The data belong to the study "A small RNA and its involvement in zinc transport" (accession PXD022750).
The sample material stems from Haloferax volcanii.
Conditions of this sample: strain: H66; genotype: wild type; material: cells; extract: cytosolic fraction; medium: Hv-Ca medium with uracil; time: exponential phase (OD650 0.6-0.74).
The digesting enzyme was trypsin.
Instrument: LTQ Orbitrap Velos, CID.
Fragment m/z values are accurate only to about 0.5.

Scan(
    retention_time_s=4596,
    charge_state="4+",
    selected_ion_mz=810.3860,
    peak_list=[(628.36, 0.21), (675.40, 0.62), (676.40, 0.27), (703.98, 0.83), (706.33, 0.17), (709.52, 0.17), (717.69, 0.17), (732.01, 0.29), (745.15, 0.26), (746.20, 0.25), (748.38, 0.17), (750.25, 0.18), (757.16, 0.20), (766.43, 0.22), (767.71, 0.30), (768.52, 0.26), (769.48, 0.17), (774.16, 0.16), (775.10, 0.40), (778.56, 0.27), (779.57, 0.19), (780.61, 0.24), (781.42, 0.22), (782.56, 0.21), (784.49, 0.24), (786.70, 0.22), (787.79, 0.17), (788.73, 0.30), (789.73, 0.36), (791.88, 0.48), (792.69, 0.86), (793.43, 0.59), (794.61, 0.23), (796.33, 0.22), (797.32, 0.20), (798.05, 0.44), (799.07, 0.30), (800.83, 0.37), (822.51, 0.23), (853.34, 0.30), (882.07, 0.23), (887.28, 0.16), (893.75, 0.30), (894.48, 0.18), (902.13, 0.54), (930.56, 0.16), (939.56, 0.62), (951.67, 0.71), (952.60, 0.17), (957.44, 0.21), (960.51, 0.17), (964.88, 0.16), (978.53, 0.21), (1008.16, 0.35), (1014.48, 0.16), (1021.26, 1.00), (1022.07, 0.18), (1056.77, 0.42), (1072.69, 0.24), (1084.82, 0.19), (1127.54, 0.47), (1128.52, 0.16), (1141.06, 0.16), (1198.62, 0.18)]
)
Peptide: GIEQAESELGIAYDEVQPSAAEEFPQFQR (good)
Mods: none
Molecular formula: C142H212N36O51
Share of listed intensity explained: 35%
Bonds covered: 12 of 28
Protein: BMP family protein (JK351_01470, A0A8T5CVQ1)
Position in protein: 83-111
Organism: Haloferax volcanii
Marked peaks: [(1021.26, "y17++"), (703.98, "y12++"), (951.67, "y7"), (939.56, "y16++"), (675.40, "y5"), (1127.54, "b11"), (1056.77, "y18++"), (853.34, "b16++"), (676.40, "y5 iso1"), (882.07, "y15++"), (822.51, "y6"), (628.36, "b6"), (957.44, "b9"), (1198.62, "b12"), (952.60, "y7 iso1"), (1128.52, "b11 iso1"), (1014.48, "b10")]